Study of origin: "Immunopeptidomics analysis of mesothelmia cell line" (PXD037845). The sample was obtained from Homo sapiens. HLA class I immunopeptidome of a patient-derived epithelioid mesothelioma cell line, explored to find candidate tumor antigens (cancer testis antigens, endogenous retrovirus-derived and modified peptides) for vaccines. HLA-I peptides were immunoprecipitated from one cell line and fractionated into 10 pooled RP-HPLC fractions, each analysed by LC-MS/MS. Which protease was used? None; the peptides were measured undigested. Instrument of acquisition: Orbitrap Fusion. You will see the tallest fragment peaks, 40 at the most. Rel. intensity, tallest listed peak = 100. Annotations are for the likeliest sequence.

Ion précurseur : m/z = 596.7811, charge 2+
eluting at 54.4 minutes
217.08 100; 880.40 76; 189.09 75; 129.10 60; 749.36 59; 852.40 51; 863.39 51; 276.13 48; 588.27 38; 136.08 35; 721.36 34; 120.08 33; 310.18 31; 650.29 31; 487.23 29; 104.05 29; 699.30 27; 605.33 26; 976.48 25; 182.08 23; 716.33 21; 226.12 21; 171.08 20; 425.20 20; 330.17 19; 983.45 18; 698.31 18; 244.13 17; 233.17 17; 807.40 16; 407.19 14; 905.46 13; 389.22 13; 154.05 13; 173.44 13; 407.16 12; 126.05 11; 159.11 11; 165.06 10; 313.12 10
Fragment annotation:
182.08 → y1
310.18 → y2
425.20 → y3
588.27 → y4
716.33 → y5
863.39 → y6
976.48 → y7
217.08 → b2
330.17 → b3
407.19 → y3-H2O
698.31 → y5-H2O
699.30 → y5-NH3
189.09 → a2
244.13 → int. DK
276.13 → int. FQ
389.22 → int. IFQ
407.16 → int. QYD
120.08 → F immonium
136.08 → Y immonium
Best hit: SEIFQYDKY, near certain, 99%
PTMs: none | Calculated monoisotopic mass: 1191.5448 Da | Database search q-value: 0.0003 | Taxon: Homo sapiens | Order not fixed by the main ion series: S1-E2